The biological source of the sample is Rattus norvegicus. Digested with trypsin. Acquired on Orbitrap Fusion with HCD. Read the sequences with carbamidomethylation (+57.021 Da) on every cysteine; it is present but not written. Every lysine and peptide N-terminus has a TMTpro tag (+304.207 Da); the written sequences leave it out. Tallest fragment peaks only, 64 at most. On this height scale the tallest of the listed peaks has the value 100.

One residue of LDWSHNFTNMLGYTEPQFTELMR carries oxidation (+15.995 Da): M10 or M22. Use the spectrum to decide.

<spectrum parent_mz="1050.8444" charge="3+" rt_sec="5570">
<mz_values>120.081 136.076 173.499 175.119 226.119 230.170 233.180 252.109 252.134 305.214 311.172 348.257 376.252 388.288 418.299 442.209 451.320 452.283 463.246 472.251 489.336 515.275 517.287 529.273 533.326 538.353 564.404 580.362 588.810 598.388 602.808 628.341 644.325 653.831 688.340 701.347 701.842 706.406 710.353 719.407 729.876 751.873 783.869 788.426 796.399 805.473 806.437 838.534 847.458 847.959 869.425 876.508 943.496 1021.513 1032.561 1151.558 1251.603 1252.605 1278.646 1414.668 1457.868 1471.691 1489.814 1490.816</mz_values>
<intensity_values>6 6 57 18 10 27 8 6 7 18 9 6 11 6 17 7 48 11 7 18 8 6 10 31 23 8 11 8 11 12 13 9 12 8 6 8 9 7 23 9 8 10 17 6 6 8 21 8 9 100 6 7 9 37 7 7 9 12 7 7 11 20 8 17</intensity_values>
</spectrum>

Compatible with b10 2+ at 783.869, y8 at 1021.513 and y12 at 1471.691: M10. Not compatible: M22. The peptide is LDWSHNFTNM[Oxidation]LGYTEPQFTELMR, with the modification on M10.

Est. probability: 90%
Fragment assignments: immonium F (120.081) | immonium Y (136.076) | y1 (175.119) | whole tag (305.214) | b1 (418.299) | b5-H2O 2+ (463.246) | b5 2+ (472.251) | b6 2+ (529.273) | b2 (533.326) | b7 2+ (602.808) | b8-H2O 2+ (644.325) | b9-H2O 2+ (701.347) | b9-NH3 2+ (701.842) | b9 2+ (710.353) | b3 (719.407) | b10 2+ (783.869) | b4-H2O (788.426) | y6 (796.399) | b4 (806.437) | b5 (943.496) | y8 (1021.513) | y10 (1251.603) | y10 M+1 (1252.605) | y11 (1414.668) | y12 (1471.691)